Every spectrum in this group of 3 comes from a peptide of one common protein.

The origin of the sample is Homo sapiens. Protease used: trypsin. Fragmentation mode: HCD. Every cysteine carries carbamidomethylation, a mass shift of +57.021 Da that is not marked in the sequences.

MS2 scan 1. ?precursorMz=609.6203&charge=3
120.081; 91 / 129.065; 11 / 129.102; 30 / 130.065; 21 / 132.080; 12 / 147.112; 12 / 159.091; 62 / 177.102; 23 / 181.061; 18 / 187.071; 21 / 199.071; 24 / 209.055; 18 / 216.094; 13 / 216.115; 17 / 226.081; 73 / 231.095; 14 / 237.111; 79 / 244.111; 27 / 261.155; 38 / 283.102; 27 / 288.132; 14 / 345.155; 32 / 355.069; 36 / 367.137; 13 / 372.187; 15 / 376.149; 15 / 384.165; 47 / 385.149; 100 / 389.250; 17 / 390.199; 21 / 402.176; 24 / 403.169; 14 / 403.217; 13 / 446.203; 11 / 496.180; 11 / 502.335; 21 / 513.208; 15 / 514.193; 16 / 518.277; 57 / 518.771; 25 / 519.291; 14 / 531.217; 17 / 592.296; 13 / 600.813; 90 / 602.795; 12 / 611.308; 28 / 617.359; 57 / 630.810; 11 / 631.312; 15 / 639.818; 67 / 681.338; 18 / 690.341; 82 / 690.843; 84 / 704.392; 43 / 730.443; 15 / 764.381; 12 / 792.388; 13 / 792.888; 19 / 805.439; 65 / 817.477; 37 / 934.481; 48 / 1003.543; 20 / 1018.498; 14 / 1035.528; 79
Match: ENGFTGWTETSVKENK
Conf.: 99%
Assigned peaks: 147.112 y_1, 261.155 y_2, 390.199 y_3, 617.359 y_5, 704.392 y_6, 805.439 y_7, 934.481 y_8, 1035.528 y_9, 611.308 y_10 2+, 639.818 y_11 2+, 690.341 y_12 2+, 792.388 y_14 2+, 129.102 y_1-H2O, 372.187 y_3-H2O, 1018.498 y_9-NH3, 602.795 y_10-NH3 2+, 630.810 y_11-H2O 2+, 681.338 y_12-H2O 2+, 226.081 b_2-H2O, 283.102 b_3-H2O, 531.217 b_5-H2O, 216.094 a_2, 231.095 internal TE, 288.132 internal WT, 345.155 internal TGW, 446.203 internal TGWT, 120.081 imm F, 159.091 imm W, 631.312 y_11-H2O 2+ iso1, 690.843 y_12 2+ iso1, 792.888 y_14 2+ iso1

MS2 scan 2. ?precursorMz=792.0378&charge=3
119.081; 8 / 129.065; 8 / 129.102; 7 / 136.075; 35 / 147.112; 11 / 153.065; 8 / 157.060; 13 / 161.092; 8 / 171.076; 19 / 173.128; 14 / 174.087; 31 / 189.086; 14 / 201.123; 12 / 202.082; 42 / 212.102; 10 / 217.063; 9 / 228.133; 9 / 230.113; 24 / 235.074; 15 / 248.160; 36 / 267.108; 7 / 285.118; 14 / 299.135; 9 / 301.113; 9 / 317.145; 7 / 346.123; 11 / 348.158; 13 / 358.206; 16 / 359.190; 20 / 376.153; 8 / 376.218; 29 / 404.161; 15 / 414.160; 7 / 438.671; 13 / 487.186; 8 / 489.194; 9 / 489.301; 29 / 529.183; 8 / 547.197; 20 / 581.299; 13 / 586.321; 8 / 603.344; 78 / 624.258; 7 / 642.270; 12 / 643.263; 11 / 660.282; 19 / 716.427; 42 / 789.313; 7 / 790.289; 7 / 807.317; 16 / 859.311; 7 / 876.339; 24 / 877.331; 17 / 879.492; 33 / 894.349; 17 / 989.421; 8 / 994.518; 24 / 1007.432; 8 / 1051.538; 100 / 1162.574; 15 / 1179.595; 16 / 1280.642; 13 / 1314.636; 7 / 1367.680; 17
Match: NSTEDIM(+15.99)SLSTQGDYINLQTK
Conf.: 99%
Assigned peaks: 147.112 y_1, 248.160 y_2, 376.218 y_3, 489.301 y_4, 603.344 y_5, 716.427 y_6, 879.492 y_7, 994.518 y_8, 1051.538 y_9, 1179.595 y_10, 1280.642 y_11, 1367.680 y_12, 202.082 b_2, 547.197 b_5, 660.282 b_6, 807.317 b_7, 894.349 b_8, 1007.432 b_9, 129.102 y_1-H2O, 358.206 y_3-H2O, 359.190 y_3-NH3, 586.321 y_5-NH3, 1162.574 y_10-NH3, 581.299 y_10-H2O 2+, 285.118 b_3-H2O, 414.160 b_4-H2O, 529.183 b_5-H2O, 642.270 b_6-H2O, 789.313 b_7-H2O, 790.289 b_7-NH3, 876.339 b_8-H2O, 989.421 b_9-H2O, 174.087 a_2, 161.092 internal ST-CO, 171.076 internal ST-H2O, 173.128 internal SL-CO, 189.086 internal ST, 201.123 internal SL, 212.102 internal TQ-H2O, 217.063 internal M(+15.99)S-H2O, 228.133 internal IN, 230.113 internal TQ, 235.074 internal M(+15.99)S, 299.135 internal STQ-H2O, 301.113 internal QGD, 317.145 internal STQ, 346.123 internal TED, 348.158 internal IM(+15.99)S, 376.153 internal DIM(+15.99), 136.075 imm Y

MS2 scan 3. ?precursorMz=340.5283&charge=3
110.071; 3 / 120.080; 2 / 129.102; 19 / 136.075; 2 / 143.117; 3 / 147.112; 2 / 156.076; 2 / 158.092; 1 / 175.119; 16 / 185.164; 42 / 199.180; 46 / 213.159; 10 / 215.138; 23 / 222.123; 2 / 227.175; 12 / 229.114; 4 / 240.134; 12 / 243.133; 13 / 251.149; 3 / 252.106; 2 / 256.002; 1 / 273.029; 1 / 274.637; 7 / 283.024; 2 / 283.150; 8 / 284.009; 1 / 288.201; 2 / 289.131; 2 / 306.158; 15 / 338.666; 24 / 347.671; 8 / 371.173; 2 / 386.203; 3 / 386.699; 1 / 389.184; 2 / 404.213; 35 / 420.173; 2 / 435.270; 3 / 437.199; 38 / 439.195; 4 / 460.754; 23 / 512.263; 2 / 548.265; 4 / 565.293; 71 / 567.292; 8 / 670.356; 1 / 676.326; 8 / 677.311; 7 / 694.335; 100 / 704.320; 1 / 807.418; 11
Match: VLIEKMMR
Conf.: 99%
Assigned peaks: 175.119 y_1, 306.158 y_2, 437.199 y_3, 565.293 y_4, 283.150 y_4 2+, 694.335 y_5, 347.671 y_5 2+, 807.418 y_6, 404.213 y_6 2+, 460.754 y_7 2+, 213.159 b_2, 158.092 y_1-NH3, 289.131 y_2-NH3, 420.173 y_3-NH3, 548.265 y_4-NH3, 274.637 y_4-NH3 2+, 676.326 y_5-H2O, 677.311 y_5-NH3, 338.666 y_5-H2O 2+, 185.164 a_2, 199.180 internal LI-CO, 215.138 internal IE-CO, 227.175 internal LI, 243.133 internal IE, 371.173 internal EKM-H2O, 389.184 internal EKM

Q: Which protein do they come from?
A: Ras-related protein Rab-7L1 (RAB29, O14966).

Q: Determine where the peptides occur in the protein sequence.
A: ENGFTGWTETSVKENK (145-160), VLIEKMMR (168-175), NSTEDIMSLSTQGDYINLQTK (176-196).

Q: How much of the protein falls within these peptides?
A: 22% of the sequence (45 out of 203 residues).